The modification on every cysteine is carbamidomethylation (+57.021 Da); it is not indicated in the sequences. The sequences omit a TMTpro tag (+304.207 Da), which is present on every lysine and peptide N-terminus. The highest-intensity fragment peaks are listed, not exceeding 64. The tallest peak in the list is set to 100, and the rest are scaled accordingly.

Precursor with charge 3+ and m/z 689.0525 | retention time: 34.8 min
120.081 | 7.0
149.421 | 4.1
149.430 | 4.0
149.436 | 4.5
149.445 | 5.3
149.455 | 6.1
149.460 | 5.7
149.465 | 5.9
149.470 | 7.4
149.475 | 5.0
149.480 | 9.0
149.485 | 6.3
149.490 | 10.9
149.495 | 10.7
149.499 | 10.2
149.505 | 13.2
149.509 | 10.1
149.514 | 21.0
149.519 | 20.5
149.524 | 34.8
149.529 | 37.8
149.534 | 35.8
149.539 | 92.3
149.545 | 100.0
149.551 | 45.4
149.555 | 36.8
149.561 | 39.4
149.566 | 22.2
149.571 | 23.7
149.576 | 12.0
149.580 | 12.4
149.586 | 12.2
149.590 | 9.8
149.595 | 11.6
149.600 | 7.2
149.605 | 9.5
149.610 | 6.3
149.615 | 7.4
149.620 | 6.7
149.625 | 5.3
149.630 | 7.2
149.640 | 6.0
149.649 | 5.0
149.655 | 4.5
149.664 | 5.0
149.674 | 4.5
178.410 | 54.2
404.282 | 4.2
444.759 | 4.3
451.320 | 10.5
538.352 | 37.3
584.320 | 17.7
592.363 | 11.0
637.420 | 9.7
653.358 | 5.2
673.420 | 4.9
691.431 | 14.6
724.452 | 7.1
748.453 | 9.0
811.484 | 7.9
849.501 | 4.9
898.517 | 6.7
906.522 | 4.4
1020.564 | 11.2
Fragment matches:
120.081: immonium F
404.282: b1
451.320: y1
538.352: y2
592.363: b3
637.420: y3
673.420: b4-H2O
691.431: b4
724.452: y4
748.453: b5
811.484: y5
849.501: b6
898.517: y6
906.522: b7
1020.564: b8
Ranked matches:
* VTSVGTGNFSSSVSK | 99%
Elemental formula: C77[13C]14H151N19[15N]4O30
Share of listed intensity explained: 15%
Cleavages seen: 13 of 14
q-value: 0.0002
Source protein: Ligand-dependent nuclear receptor-interacting factor 1 (LRIF1, Q5T3J3)
Location: 120-134
Measured neutral mass: 2064.136 Da

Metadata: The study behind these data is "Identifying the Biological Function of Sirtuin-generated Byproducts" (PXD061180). The sample was taken from Homo sapiens. Sample conditions: strain: HCT116; material: cell lysate; extract: soluble fraction after 48-58 °C heat gradient; multiplexed treatments: water control, O-acetyl-ADP-ribose, ADP-ribose, nicotinamide, NAD, AMP (1 mM each). The proteins had been digested by trypsin. Run on Orbitrap Fusion Lumos, fragmented with HCD.